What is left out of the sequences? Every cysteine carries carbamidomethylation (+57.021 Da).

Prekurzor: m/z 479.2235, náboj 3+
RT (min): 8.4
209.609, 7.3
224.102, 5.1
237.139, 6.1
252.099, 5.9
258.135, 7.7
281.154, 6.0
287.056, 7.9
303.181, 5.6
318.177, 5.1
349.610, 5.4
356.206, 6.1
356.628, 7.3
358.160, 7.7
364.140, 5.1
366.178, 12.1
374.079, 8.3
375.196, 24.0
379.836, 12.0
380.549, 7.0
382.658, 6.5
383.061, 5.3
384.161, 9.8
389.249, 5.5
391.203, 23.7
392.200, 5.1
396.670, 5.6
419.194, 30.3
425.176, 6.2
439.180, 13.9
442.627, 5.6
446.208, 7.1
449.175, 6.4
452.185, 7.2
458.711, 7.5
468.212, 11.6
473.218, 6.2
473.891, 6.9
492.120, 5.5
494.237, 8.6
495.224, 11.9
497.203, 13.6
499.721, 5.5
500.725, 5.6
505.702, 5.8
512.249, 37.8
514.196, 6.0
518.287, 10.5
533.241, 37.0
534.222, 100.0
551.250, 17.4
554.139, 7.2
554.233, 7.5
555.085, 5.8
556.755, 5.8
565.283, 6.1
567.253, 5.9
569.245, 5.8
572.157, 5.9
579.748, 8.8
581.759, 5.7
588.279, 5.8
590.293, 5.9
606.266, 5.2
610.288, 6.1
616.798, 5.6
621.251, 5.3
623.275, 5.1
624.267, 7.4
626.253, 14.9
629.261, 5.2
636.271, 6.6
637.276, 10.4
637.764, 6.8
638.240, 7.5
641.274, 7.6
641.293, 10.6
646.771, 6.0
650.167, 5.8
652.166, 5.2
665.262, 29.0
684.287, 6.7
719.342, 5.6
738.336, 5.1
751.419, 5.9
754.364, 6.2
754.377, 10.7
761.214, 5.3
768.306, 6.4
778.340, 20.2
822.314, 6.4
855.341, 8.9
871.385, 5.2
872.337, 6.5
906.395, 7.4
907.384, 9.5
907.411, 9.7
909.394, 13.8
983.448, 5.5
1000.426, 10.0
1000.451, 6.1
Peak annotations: 209.61: b4-H2O²⁺, 281.15: b3-H2O, 318.18: y3, 375.20: y4, 379.84: y10³⁺, 419.19: b4-NH3, 473.22: p-H2O³⁺, 495.22: y5-NH3, 500.73: y9²⁺, 512.25: y5, 533.24: b5-H2O, 534.22: b5-NH3, 551.25: b5, 569.25: y10²⁺, 579.75: b11-NH3²⁺, 616.80: y11-H2O²⁺, 623.28: y6-H2O, 624.27: y6-NH3, 636.27: b12-H2O²⁺, 641.29: y6, 665.26: b6-NH3, 754.38: y7, 778.34: b7-NH3, 906.40: b8-H2O, 907.38: b8-NH3, 1000.45: y9
Sequence: QGIHDMLEHGGNK
Certainty: confident, 99%
PTMs: none
Chemical formula: C59H94N20O20S
Monoisotopic mass: 1434.6674 Da
Precursor mass error: -13.0 ppm
Share of listed intensity explained: 44%
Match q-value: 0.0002
Precursor neutral mass: 1434.649 Da
Stretches of unproven order: Q1-I3, G11-K13

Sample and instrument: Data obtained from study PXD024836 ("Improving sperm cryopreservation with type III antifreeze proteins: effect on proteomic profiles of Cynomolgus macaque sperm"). Recorded for this sample: organism: Macaca fascicularis; material: sperm. The sample was digested using trypsin. Acquired on timsTOF Pro.